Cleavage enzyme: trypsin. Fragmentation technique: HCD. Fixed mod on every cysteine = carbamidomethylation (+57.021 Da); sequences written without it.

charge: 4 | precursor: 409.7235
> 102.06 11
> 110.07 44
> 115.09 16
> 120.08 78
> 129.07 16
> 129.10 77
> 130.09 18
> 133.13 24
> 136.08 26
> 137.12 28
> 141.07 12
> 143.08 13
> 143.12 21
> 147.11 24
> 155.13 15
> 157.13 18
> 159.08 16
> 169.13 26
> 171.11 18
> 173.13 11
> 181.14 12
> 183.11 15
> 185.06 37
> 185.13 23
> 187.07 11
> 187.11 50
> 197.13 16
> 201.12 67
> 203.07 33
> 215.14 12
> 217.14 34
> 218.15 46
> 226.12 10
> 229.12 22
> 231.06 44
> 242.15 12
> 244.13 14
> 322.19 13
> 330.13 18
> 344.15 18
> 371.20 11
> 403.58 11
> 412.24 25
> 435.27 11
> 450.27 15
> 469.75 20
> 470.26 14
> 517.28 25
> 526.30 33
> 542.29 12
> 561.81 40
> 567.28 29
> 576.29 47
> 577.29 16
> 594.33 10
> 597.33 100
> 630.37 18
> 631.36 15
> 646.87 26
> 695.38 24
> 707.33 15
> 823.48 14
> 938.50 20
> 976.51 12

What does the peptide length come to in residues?
Residue count: 15.

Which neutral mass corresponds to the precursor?
Computed: 1634.865 Da. Method: (m/z − 1.00728) × 4.

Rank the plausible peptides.
IDDVAALDKKGYEAK
Match probability: 99%

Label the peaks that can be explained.
147.11 y1; 218.15 y2; 567.28 y5; 695.38 y6; 823.48 y7; 412.24 y7^2; 938.50 y8; 469.75 y8^2; 526.30 y9^2; 561.81 y10^2; 597.33 y11^2; 646.87 y12^2; 229.12 b2; 344.15 b3; 129.10 y1-H2O; 130.09 y1-NH3; 201.12 a2; 330.13 internal DDV; 371.20 internal AALD; 102.06 immonium E; 136.08 immonium Y